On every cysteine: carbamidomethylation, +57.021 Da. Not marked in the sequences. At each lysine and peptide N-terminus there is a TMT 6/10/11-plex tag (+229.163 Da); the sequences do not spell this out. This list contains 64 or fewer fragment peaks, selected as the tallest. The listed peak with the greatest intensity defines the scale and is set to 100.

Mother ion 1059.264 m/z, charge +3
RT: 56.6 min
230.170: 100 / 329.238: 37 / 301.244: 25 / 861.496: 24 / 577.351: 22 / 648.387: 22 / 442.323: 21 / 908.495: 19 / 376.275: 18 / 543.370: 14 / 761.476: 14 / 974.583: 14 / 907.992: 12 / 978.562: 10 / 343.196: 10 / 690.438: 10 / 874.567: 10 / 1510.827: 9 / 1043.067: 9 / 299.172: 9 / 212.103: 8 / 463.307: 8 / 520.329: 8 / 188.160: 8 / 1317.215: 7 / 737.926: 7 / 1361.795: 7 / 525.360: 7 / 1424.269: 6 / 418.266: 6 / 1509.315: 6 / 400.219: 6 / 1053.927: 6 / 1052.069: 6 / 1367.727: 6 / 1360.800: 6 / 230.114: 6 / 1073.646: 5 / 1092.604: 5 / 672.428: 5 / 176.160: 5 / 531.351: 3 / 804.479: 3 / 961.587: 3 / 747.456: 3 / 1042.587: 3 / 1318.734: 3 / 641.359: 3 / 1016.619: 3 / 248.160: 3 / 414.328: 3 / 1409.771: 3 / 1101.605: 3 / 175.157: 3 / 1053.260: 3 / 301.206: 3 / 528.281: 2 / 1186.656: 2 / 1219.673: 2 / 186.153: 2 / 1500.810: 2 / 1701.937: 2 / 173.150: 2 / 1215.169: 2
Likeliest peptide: VLTFALSEEVRPQ[+0.9840]DTVSVIGGVAGGSK
ID confidence: 85%
Also possible: VLTFALSEEVRPQDTVSVIGGVAGGSK as its M+1 isotope [10%]
Chemical formula: C135[13C]8H237N33[15N]2O45
Calculated monoisotopic mass: 3174.7542 Da
Matched intensity: 77%
Bond coverage: 21 of 26
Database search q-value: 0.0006
Source protein: Puromycin-sensitive aminopeptidase (Npepps, Q11011)
Organism: Mus musculus
Peak identities for the first candidate: 230.17 [whole tag] | 329.24 [b1] | 301.24 [a1] | 861.50 [y8] | 577.35 [y4] | 648.39 [y5] | 442.32 [b2] | 908.50 [b14(2+)] | 376.28 [y1] | 543.37 [b3] | 761.48 [b5] | 974.58 [y9] | 690.44 [b4] | 874.57 [b6] | 1043.07 [b17-18(2+)] | 463.31 [y2] | 520.33 [y3] | 1317.22 [y24(2+)] | 737.93 [b11(2+)] | 1361.80 [y13 M+1] | 525.36 [b3-18] | 1424.27 [y26(2+)] | 1052.07 [b17(2+)] | 1367.73 [y25(2+)] | 1360.80 [y13] | 1073.65 [y10] | 672.43 [b4-18] | 804.48 [y7] | 961.59 [b7] | 747.46 [y6] | 1318.73 [b10] | 414.33 [a2] | 1101.61 [b18(2+)] | 1053.26 [p-18(3+)] | 1186.66 [b20(2+)] | 1219.67 [b9] | 1701.94 [y16] | 1215.17 [b21(2+)]

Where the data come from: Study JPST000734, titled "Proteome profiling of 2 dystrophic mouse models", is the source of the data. Derived from Mus musculus. Conditions of this sample: strain: C57BL/6 background; material: tibialis anterior muscle; health: mixed: healthy and Duchenne muscular dystrophy models; multiplexed genotypes: wild type, mdx, mdx52 (3 mice each); fraction: IEF fraction 59. For digestion, trypsin was used. Run on Q Exactive, fragmented with HCD.